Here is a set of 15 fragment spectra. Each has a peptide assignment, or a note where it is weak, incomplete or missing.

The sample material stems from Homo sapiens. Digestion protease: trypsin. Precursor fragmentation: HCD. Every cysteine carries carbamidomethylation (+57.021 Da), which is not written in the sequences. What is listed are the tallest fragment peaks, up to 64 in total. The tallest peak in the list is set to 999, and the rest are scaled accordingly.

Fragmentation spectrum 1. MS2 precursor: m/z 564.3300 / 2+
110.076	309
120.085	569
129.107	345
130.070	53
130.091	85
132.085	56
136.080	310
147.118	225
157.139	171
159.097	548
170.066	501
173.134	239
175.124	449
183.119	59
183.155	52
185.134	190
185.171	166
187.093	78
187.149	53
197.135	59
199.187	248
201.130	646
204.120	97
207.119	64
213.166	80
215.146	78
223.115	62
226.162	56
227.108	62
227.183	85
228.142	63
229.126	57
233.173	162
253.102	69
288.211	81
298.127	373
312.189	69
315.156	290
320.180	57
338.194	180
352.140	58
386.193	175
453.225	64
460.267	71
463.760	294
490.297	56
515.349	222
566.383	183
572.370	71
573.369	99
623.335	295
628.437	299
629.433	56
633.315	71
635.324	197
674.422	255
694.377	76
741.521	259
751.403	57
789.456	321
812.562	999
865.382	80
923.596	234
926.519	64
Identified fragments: none
Peptide: WQ(+0.98)ALLVQIR, tentative; else WQALLVQ(+0.98)IR, doubtful
Too few site-determining ions to place the modification firmly.

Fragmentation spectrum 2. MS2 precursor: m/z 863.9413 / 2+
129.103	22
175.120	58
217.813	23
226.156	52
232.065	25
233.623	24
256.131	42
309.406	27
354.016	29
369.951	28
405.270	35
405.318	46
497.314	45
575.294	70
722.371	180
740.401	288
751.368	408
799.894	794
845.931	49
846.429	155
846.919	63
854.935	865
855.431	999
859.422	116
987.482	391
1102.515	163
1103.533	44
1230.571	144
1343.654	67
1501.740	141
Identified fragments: 175.120 (y_1); 575.294 (y_5); 722.371 (y_6); 859.422 (y_7); 987.482 (y_8); 1102.515 (y_9); 1230.571 (y_10); 1343.654 (y_11); 1501.740 (y_13); 751.368 (y_13^2); 799.894 (y_14^2); 226.156 (b_2); 497.314 (b_5); 740.401 (b_7); 854.935 (parent-H2O^2); 855.431 (parent-NH3^2); 256.131 (internal PGT)
Peptide: KPGTLQDQHFSQANR, confident
Theoretical neutral mass: 1725.8547 Da | Intensity explained: 89% | From protein: Taperin (TPRN, Q4KMQ1) | Protein positions: 508-522 | Protein's organism: Homo sapiens | Order taken from the database: G3-T4, S11-N14

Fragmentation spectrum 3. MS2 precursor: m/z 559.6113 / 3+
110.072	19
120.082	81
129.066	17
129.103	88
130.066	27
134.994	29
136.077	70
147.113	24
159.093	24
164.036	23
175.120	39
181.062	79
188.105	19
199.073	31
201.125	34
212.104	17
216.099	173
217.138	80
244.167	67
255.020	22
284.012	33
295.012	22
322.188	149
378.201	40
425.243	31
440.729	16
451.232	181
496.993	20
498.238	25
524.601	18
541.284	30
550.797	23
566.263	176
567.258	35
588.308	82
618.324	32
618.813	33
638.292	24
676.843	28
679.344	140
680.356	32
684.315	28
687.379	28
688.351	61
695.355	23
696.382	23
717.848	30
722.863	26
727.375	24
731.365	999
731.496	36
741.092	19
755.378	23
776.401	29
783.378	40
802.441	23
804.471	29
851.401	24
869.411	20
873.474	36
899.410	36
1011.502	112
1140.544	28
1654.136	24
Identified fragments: 175.120 (y_1); 322.188 (y_2); 451.232 (y_3); 566.263 (y_4); 679.344 (y_5); 618.324 (y_9^2); 731.365 (y_11^2); 216.099 (b_2); 899.410 (b_7); 722.863 (y_11-NH3^2); 199.073 (b_2-NH3); 188.105 (a_2); 498.238 (internal PERD); 684.315 (internal PERDW); 120.082 (F immonium); 159.093 (W immonium)
Peptide: SQPERDWVLN(+0.98)EFR, confident
Theoretical neutral mass: 1675.7954 Da | Intensity explained: 56% | From protein: Probable ATP-dependent RNA helicase DDX17 (DDX17, Q92841) | Protein positions: 453-465 | Protein's organism: Homo sapiens | Order taken from the database: S1-Q2, P3-E4, R5-W7

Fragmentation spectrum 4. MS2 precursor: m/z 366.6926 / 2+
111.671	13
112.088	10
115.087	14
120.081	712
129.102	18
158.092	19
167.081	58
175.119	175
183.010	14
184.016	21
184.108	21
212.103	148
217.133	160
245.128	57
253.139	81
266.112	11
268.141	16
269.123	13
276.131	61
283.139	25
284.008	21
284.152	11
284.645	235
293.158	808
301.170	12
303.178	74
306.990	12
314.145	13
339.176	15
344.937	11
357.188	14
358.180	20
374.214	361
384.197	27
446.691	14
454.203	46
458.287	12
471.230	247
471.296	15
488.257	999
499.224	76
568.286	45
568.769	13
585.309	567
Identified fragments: 175.119 (y_1); 303.178 (y_2); 374.214 (y_3); 488.257 (y_4); 585.309 (y_5); 293.158 (y_5^2); 245.128 (b_2); 158.092 (y_1-NH3); 357.188 (y_3-NH3); 471.230 (y_4-NH3); 568.286 (y_5-NH3); 284.645 (y_5-NH3^2); 217.133 (a_2); 358.180 (parent-NH3^2); 184.108 (internal PN-CO); 212.103 (internal PN); 283.139 (internal PNA); 314.145 (internal NAQ); 112.088 (R-NH3 immonium); 120.081 (F immonium)
Peptide: FPNAQR, confident
Theoretical neutral mass: 731.3715 Da | Intensity explained: 89% | From protein: Large proline-rich protein BAG6 (BAG6, P46379) | Protein positions: 1121-1126 | Protein's organism: Homo sapiens | Order taken from the database: none

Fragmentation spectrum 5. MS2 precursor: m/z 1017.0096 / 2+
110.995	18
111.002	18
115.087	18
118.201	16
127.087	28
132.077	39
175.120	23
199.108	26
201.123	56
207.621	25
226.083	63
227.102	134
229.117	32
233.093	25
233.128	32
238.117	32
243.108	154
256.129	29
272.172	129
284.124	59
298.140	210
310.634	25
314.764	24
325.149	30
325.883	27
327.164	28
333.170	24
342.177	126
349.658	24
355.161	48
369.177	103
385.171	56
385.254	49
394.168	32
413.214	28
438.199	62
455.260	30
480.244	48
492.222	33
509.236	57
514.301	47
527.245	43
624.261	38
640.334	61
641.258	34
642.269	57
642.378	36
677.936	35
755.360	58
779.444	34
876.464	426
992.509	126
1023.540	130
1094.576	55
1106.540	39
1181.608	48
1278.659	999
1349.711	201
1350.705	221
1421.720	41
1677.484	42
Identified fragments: 175.120 (y_1); 272.172 (y_2); 385.254 (y_3); 514.301 (y_4); 876.464 (y_7); 1023.540 (y_8); 1094.576 (y_9); 1181.608 (y_10); 1278.659 (y_11); 1349.711 (y_12); 229.117 (b_2); 755.360 (b_8); 369.177 (b_4-H2O); 201.123 (a_2); 199.108 (internal PQ(+0.98)-CO); 227.102 (internal PQ(+0.98)); 238.117 (internal TGP-H2O); 256.129 (internal TGP); 284.124 (internal GPQ(+0.98)); 298.140 (internal PQ(+0.98)A); 327.164 (internal AAPS); 355.161 (internal GPQ(+0.98)A); 385.171 (internal TGPQ(+0.98)); 492.222 (internal PHQE); 1350.705 (y_12 M+1)
Peptide: DITGPQ(+0.98)AAPSAFPHQELPR, confident
Theoretical neutral mass: 2032.0014 Da | Intensity explained: 67% | From protein: Lck-interacting transmembrane adapter 1 (LIME1, Q9H400) | Protein positions: 109-127 | Protein's organism: Homo sapiens | Order taken from the database: D1-I2, T3-A7, P13-Q15

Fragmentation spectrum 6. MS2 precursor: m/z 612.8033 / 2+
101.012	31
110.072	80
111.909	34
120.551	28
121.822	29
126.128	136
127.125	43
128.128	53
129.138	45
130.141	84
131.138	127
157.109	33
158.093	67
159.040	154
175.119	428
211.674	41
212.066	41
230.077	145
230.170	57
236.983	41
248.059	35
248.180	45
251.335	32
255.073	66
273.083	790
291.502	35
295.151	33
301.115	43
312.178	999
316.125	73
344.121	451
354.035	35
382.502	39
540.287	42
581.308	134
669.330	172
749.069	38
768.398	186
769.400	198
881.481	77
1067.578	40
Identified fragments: 175.119 (y_1); 312.178 (y_2); 540.287 (y_4); 669.330 (y_5); 768.398 (y_6); 881.481 (y_7); 159.040 (b_1); 273.083 (b_2); 344.121 (b_3); 157.109 (y_1-H2O); 158.093 (y_1-NH3); 295.151 (y_2-NH3); 255.073 (b_2-H2O); 316.125 (a_3); 110.072 (H immonium)
Peptide: (+43.01)-DNALVELDHR, confident
Theoretical neutral mass: 1223.5895 Da | Intensity explained: 69% | From protein: Phospholipase DDHD1 (DDHD1, Q8NEL9) | Protein positions: 837-846 | Protein's organism: Homo sapiens | Order taken from the database: L7-D8

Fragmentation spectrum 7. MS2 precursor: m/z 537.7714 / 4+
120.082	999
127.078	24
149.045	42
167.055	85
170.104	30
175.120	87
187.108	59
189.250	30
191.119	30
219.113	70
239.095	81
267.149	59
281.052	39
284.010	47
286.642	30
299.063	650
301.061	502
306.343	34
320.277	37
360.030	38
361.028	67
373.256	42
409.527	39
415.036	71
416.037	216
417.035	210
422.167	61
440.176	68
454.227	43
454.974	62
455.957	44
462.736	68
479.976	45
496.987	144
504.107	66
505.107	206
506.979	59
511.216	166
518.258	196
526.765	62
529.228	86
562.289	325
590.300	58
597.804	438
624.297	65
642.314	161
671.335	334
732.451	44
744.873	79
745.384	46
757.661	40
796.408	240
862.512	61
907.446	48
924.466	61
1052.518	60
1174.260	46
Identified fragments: 175.120 (y_1); 373.256 (y_3); 796.408 (y_7); 924.466 (y_8); 462.736 (y_8^2); 1052.518 (y_9); 526.765 (y_9^2); 562.289 (y_10^2); 597.804 (y_11^2); 671.335 (y_12^2); 744.873 (y_13^2); 907.446 (y_8-NH3); 454.227 (y_8-NH3^2); 518.258 (y_9-NH3^2); 529.228 (b_6-H2O); 642.314 (b_7-H2O); 191.119 (internal FA-CO); 219.113 (internal FA); 120.082 (F immonium)
Peptide: ESGTTALFFAAQQGHNDVVR, fairly confident
Theoretical neutral mass: 2147.0396 Da | Intensity explained: 48% | From protein: Ankyrin repeat domain-containing protein 29 (ANKRD29, Q8N6D5) | Protein positions: 77-96 | Protein's organism: Homo sapiens | Order taken from the database: E1-L7, G14-D17

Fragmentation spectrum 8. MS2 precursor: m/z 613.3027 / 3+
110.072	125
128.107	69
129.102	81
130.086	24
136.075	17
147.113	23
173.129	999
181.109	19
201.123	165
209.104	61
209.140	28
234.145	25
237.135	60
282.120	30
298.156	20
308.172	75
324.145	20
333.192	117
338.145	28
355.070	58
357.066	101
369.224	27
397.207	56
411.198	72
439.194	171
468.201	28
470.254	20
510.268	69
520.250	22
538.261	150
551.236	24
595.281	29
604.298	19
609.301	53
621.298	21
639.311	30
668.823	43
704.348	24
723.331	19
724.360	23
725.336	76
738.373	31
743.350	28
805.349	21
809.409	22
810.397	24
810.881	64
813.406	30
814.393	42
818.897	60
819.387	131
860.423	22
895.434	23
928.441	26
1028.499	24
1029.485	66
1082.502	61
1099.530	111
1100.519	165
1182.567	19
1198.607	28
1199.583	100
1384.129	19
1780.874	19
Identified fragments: 147.113 (y_1); 333.192 (y_2); 470.254 (y_3); 743.350 (y_6); 814.393 (y_7); 928.441 (y_8); 1029.485 (y_9); 1100.519 (y_10); 1199.583 (y_11); 668.823 (y_12^2); 704.348 (y_13^2); 819.387 (y_15^2); 201.123 (b_2); 639.311 (b_6); 738.373 (b_7); 809.409 (b_8); 129.102 (y_1-H2O); 130.086 (y_1-NH3); 725.336 (y_6-H2O); 1082.502 (y_10-H2O); 1182.567 (y_11-NH3); 810.397 (y_15-H2O^2); 810.881 (y_15-NH3^2); 860.423 (y_16-NH3^2); 621.298 (b_6-H2O); 173.129 (a_2); 181.109 (internal AH-CO); 209.104 (internal AH); 209.140 (internal HV-CO); 237.135 (internal HV); 282.120 (internal GSH); 308.172 (internal AHV); 324.145 (internal HW); 338.145 (internal EAH); 439.194 (internal TEAH); 468.201 (internal GSHW); 110.072 (H immonium)
Peptide: TVTEAHVATNAQ(+0.98)GSHWK, leaning; else TVTEAHVATN(+0.98)AQGSHWK, doubtful
Too few site-determining ions to place the modification firmly.
From protein: Thyroid hormone receptor beta (THRB, P10828) | Protein positions: 224-240 | Protein's organism: Homo sapiens

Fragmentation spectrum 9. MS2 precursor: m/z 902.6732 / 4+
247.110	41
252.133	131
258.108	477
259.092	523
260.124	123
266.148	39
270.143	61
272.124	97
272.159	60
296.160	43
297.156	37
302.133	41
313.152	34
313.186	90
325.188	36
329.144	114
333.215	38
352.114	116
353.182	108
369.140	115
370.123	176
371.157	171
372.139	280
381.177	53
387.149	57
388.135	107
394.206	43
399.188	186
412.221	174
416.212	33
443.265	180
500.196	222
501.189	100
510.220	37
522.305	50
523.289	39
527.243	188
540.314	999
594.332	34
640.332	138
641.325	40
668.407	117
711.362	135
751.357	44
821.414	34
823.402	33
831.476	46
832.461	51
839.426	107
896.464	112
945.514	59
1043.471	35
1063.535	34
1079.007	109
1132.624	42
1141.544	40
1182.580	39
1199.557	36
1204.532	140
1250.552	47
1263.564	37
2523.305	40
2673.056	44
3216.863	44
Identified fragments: 443.265 (y_4); 540.314 (y_5); 668.407 (y_6); 831.476 (y_7); 945.514 (y_8); 823.402 (y_22^3); 501.189 (b_4); 523.289 (y_5-NH3); 252.133 (internal PTA-H2O); 266.148 (internal PPA); 270.143 (internal PTA); 272.124 (internal AAE); 297.156 (internal PAQ); 302.133 (internal TAE); 313.186 (internal QLA); 329.144 (internal AEQ); 369.140 (internal EQE-H2O); 387.149 (internal EQE); 394.206 (internal PPAQ); 399.188 (internal EPTA); 527.243 (internal PTAEQ); 640.332 (internal PTAEQL)
Peptide: (+43.01)-AEQEPTAEQLAQIAAENEEDEHSVNYKPPAQK, tentative

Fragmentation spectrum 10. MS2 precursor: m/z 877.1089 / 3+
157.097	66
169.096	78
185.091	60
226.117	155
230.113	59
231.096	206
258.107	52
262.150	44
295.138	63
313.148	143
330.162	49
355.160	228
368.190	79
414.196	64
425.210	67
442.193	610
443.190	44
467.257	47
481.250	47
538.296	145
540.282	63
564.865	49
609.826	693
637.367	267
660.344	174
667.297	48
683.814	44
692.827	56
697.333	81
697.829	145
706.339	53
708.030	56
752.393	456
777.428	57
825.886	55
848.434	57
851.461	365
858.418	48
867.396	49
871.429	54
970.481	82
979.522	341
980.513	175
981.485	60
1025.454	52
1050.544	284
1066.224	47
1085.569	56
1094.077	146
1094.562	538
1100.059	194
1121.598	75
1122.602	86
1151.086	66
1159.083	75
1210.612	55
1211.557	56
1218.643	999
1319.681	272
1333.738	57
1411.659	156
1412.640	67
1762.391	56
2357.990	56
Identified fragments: 262.150 (y_2); 425.210 (y_3); 538.296 (y_4); 637.367 (y_5); 752.393 (y_6); 851.461 (y_7); 979.522 (y_8); 1050.544 (y_9); 1121.598 (y_10); 1218.643 (y_11); 609.826 (y_11^2); 1319.681 (y_12); 660.344 (y_12^2); 1094.562 (y_20^2); 1159.083 (y_21^2); 185.091 (b_2); 313.148 (b_3); 442.193 (b_4); 667.297 (b_6); 1211.557 (b_11); 1411.659 (b_13); 706.339 (b_13^2); 825.886 (b_16^2); 368.190 (y_6-NH3^2); 481.250 (y_8-H2O^2); 1085.569 (y_20-H2O^2); 295.138 (b_3-H2O); 697.333 (b_13-H2O^2); 697.829 (b_13-NH3^2); 157.097 (a_2); 414.196 (a_4); 871.429 (parent-NH3^3); 169.096 (internal PA); 226.117 (internal PQ); 230.113 (internal QE-CO); 231.096 (internal TE); 258.107 (internal QE); 330.162 (internal TEV); 355.160 (internal PQE); 467.257 (internal PAAQV); 1122.602 (y_10 M+1)
Peptide: SPQEPQQ(+0.98)GKTEVTPAAQVDVLYSR, leaning; else SPQEPQ(+0.98)QGKTEVTPAAQVDVLYSR, doubtful
Too few site-determining ions to place the modification firmly.
From protein: Lck-interacting transmembrane adapter 1 (LIME1, Q9H400) | Protein positions: 179-202 | Protein's organism: Homo sapiens

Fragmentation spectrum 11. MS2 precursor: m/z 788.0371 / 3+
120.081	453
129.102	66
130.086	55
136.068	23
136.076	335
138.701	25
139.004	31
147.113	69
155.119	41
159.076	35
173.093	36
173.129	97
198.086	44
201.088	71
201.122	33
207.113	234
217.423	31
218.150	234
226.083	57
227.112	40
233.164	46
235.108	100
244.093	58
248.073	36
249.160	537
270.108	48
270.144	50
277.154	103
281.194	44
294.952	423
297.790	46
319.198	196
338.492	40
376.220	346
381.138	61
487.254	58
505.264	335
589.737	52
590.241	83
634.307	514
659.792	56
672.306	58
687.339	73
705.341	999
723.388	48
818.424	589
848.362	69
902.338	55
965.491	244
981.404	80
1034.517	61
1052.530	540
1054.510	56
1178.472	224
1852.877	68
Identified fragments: 147.113 (y_1); 218.150 (y_2); 319.198 (y_3); 376.220 (y_4); 505.264 (y_5); 634.307 (y_6); 705.341 (y_7); 818.424 (y_8); 965.491 (y_9); 1052.530 (y_10); 277.154 (b_2); 981.404 (b_10); 129.102 (y_1-H2O); 130.086 (y_1-NH3); 201.122 (y_2-NH3); 487.254 (y_5-H2O); 687.339 (y_7-H2O); 1034.517 (y_10-H2O); 848.362 (b_9-H2O); 1178.472 (b_12-H2O); 249.160 (a_2); 159.076 (internal GT); 173.093 (internal TA); 201.088 (internal AE); 207.113 (internal SF-CO); 235.108 (internal SF); 244.093 (internal DQ); 120.081 (F immonium); 136.076 (Y immonium)
Peptide: YIGTEGGGMDQSISFLAEEGTAK selected as M+1, fairly confident
Theoretical neutral mass: 2360.0842 Da | Intensity explained: 80% | From protein: N-acetylgalactosamine kinase (GALK2, Q01415) | Protein positions: 181-203 | Protein's organism: Homo sapiens | Order taken from the database: Y1-I2, G3-D10, Q11-I13

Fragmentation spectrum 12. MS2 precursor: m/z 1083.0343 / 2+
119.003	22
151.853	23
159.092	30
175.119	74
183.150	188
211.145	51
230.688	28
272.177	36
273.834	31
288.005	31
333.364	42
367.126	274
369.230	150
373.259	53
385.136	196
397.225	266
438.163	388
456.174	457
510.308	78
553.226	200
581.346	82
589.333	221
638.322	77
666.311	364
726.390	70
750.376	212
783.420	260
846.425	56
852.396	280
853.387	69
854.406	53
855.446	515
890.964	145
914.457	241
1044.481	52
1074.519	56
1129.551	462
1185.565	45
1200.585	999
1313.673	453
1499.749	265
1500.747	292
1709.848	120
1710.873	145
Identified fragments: 175.119 (y_1); 373.259 (y_3); 589.333 (y_5); 726.390 (y_6); 783.420 (y_7); 914.457 (y_8); 1129.551 (y_10); 1200.585 (y_11); 1313.673 (y_12); 1499.749 (y_13); 750.376 (y_13^2); 855.446 (y_15^2); 890.964 (y_16^2); 385.136 (b_4); 456.174 (b_5); 553.226 (b_6); 666.311 (b_7); 852.396 (b_8); 367.126 (b_4-H2O); 438.163 (b_5-H2O); 638.322 (a_7); 1074.519 (parent-NH3^2); 183.150 (internal PL-CO); 211.145 (internal PL); 397.225 (internal PLW); 510.308 (internal PLWI); 581.346 (internal PLWIA); 159.092 (W immonium); 1500.747 (y_13 M+1)
Peptide: (-17.03)-QDGTAPLWIASQMGHSEVVR, confident
Theoretical neutral mass: 2164.0371 Da | Intensity explained: 89% | From protein: Ankyrin repeat domain-containing protein 29 (ANKRD29, Q8N6D5) | Protein positions: 176-195 | Protein's organism: Homo sapiens | Order taken from the database: Q1-T4, S11-Q12, S16-E17

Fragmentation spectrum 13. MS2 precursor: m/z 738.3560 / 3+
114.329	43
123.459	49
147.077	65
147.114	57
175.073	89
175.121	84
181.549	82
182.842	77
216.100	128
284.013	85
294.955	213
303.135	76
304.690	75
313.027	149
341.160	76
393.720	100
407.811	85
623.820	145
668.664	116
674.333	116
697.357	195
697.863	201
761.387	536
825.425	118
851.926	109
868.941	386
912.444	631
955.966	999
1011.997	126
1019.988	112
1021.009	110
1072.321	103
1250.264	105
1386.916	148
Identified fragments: 147.114 (y_1); 761.387 (y_15^2); 868.941 (y_17^2); 955.966 (y_19^2); 303.135 (b_3); 912.444 (b_18^2); 147.077 (internal SS-CO); 175.073 (internal SS); 216.100 (internal SQ)
Peptide: NSTSSQSQTSTASRKANSSVGK, tentative

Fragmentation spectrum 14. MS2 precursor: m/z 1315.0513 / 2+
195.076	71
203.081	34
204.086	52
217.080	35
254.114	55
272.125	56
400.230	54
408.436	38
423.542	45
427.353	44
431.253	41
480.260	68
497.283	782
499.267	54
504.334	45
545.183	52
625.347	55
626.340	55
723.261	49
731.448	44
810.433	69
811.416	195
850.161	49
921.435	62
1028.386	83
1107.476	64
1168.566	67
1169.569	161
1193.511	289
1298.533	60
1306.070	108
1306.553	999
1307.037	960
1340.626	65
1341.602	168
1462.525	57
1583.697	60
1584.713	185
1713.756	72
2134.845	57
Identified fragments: 400.230 (y_3); 497.283 (y_4); 625.347 (y_5); 811.416 (y_7); 1169.569 (y_10); 1341.602 (y_12); 1583.697 (y_14); 1107.476 (y_19^2); 545.183 (b_5); 480.260 (y_4-NH3); 1028.386 (b_9-H2O); 217.080 (a_2); 1306.553 (parent-NH3^2)
Peptide: EDGNEEDKENQGDETQGQ(+0.98)QPPQR, tentative; else EDGNEEDKENQGDETQ(+0.98)GQQPPQR, doubtful; else EDGNEEDKENQGDETQGQQ(+0.98)PPQR, doubtful
Too few site-determining ions to place the modification firmly.
From protein: Y-box-binding protein 1 (YBX1, P67809) | Protein positions: 257-279 | Protein's organism: Homo sapiens

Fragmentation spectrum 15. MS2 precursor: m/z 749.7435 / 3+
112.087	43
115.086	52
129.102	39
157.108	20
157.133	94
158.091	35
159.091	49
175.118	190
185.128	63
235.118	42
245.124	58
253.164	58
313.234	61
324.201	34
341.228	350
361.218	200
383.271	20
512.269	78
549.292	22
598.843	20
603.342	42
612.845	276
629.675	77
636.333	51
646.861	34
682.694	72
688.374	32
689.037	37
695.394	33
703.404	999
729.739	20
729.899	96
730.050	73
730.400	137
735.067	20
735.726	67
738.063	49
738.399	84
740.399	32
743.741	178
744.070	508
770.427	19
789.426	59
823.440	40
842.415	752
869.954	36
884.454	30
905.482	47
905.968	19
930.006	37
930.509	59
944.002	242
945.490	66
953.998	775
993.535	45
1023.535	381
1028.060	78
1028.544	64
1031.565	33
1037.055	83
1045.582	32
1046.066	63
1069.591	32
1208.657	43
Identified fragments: 175.118 (y_1); 361.218 (y_3); 603.342 (y_5); 789.426 (y_6); 1023.535 (y_8); 512.269 (y_8^2); 646.861 (y_10^2); 703.404 (y_11^2); 869.954 (y_14^2); 905.482 (y_15^2); 953.998 (y_16^2); 636.333 (y_16^3); 185.128 (b_2); 341.228 (b_3); 842.415 (b_8); 612.845 (b_11^2); 729.899 (b_13^2); 944.002 (b_16^2); 993.535 (b_17^2); 1037.055 (b_18^2); 157.108 (y_1-H2O); 158.091 (y_1-NH3); 245.124 (y_2-NH3); 945.490 (y_16-NH3^2); 324.201 (b_3-NH3); 1028.544 (b_18-NH3^2); 157.133 (a_2); 313.234 (a_3); 743.741 (parent-H2O^3); 744.070 (parent-NH3^3); 235.118 (internal PH); 112.087 (R-NH3 immonium); 159.091 (W immonium); 730.400 (b_13^2 M+1)
Peptide: ALRPASMDLLRPHWLEVSR, confident
Theoretical neutral mass: 2246.2106 Da | Intensity explained: 83% | From protein: Lck-interacting transmembrane adapter 1 (LIME1, Q9H400) | Protein positions: 90-108 | Protein's organism: Homo sapiens | Order taken from the database: A1-L2, S6-D8, L10-R11, P12-H13, L15-E16